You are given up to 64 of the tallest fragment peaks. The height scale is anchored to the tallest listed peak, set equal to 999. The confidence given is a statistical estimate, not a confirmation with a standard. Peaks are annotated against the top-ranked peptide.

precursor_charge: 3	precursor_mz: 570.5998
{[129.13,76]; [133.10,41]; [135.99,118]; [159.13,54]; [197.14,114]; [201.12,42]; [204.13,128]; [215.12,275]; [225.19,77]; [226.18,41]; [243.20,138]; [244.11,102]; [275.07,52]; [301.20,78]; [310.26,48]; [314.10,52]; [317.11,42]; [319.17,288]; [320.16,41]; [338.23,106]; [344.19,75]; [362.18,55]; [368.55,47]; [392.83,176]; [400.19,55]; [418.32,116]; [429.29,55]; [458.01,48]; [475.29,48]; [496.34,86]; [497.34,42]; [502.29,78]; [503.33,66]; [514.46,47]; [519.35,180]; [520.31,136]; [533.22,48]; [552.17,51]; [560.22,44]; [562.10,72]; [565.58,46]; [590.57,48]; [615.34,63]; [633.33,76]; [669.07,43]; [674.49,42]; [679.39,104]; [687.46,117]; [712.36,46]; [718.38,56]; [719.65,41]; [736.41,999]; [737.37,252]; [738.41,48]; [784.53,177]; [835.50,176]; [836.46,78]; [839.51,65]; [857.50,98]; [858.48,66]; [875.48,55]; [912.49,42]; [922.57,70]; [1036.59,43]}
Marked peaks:
m/z 129.13: y1-H2O
m/z 204.13: y2
m/z 215.12: a2
m/z 225.19: b2-H2O
m/z 243.20: b2
m/z 301.20: y3-H2O
m/z 319.17: y3
m/z 418.32: y4
m/z 429.29: b8-H2O++
m/z 496.34: b5-H2O
m/z 502.29: y5-NH3
m/z 514.46: b5
m/z 519.35: y5
m/z 674.49: b6
m/z 679.39: y6
m/z 687.46: b13-H2O++
m/z 718.38: y7-H2O
m/z 736.41: y7
m/z 737.37: y7 iso1
m/z 835.50: y8
m/z 836.46: y8 iso1
m/z 857.50: b8-H2O
m/z 875.48: b8
m/z 922.57: y9
m/z 1036.59: y10
Plausible peptides:
1. EILGTC[Carbamidomethyl]NSVGC[Carbamidomethyl]TVDGK - 99%
Mods: carbamidomethylation on C6 and carbamidomethylation on C11 | Formula: C68H116N20O27S2 | Calculated monoisotopic mass: 1708.7760 Da | Matched intensity: 59% | From protein: Ribosomal protein RPL12 (RPL12, A0A125YT49) | Protein positions: 131-146 | Organism: Toxoplasma gondii | Measured neutral mass: 1708.778 Da | Residues the ladder does not order: E1-I2, L3-T5, G15-K16

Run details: The sample derives from Toxoplasma gondii. Digestion enzyme: trypsin. Measurements were performed with Orbitrap Eclipse as the instrument. MS2 resolution: low (0.5 m/z tolerance).